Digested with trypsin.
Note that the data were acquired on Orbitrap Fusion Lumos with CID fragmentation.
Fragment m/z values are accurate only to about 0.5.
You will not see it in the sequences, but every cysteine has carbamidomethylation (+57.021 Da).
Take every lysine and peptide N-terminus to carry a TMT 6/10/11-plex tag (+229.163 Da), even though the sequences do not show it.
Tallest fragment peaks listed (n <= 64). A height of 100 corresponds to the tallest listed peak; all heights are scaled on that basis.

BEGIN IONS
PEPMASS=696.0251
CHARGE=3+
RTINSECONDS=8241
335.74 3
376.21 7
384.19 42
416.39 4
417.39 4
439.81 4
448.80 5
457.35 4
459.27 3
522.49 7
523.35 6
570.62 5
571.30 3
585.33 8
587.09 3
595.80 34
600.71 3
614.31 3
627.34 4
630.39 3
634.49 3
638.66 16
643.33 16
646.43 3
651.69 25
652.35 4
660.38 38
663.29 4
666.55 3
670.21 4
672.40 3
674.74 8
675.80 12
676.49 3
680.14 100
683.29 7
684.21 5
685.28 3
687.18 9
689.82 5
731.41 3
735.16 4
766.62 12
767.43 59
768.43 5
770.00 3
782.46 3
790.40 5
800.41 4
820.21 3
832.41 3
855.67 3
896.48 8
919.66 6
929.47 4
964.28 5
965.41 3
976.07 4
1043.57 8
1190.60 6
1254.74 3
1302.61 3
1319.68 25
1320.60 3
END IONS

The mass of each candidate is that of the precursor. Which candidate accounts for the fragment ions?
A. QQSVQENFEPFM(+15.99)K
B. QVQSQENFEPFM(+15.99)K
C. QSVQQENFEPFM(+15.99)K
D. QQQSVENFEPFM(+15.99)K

Chosen: B (QVQSQENFEPFM(+15.99)K).

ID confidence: 0.99
Marked peaks: 335.74 y3^2, 376.21 y1, 384.19 y4^2, 457.35 b2, 585.33 b3, 595.80 b8^2, 651.69 b9-H2O^2 or b9-NH3^2, 652.35 y3-H2O, 660.38 b9^2, 672.40 b4, 767.43 y4, 768.43 y4 M+1, 800.41 b5, 896.48 y5, 929.47 b6, 1043.57 y6 or b7, 1190.60 b8, 1302.61 b9-NH3, 1319.68 b9, 1320.60 b9 M+1